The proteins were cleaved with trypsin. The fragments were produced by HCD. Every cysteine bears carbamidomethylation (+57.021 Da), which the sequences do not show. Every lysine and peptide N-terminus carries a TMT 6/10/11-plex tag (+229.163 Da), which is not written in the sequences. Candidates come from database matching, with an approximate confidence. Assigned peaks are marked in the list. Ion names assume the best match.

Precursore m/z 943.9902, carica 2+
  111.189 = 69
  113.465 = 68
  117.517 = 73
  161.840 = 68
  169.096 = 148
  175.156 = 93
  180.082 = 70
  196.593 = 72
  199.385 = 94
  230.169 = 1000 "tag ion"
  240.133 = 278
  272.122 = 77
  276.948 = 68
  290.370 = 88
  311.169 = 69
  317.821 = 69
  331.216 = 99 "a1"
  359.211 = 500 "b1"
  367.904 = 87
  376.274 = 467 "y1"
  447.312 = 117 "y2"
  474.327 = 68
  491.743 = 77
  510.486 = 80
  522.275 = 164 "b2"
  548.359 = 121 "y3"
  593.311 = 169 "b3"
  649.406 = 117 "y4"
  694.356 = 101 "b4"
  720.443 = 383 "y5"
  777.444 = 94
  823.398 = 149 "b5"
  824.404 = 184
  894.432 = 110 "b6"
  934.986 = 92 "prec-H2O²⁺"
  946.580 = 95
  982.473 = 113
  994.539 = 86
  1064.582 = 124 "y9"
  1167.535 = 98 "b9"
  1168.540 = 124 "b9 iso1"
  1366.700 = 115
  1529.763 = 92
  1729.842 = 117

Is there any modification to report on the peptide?
None.

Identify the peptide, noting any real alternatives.
  EYATEASADATTAK: 99%

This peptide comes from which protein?
IST1-like protein (CHLRE_10g435400v5, A0A2K3DA55), residues 130 to 143.

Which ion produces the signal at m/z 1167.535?
It is b9 at m/z 1167.535: the first 9 residues (EYATEASAD), charge 1+.

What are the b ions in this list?
b1, b2, b3, b4, b5, b6 and b9.

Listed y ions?
y1, y2, y3, y4, y5 and y9.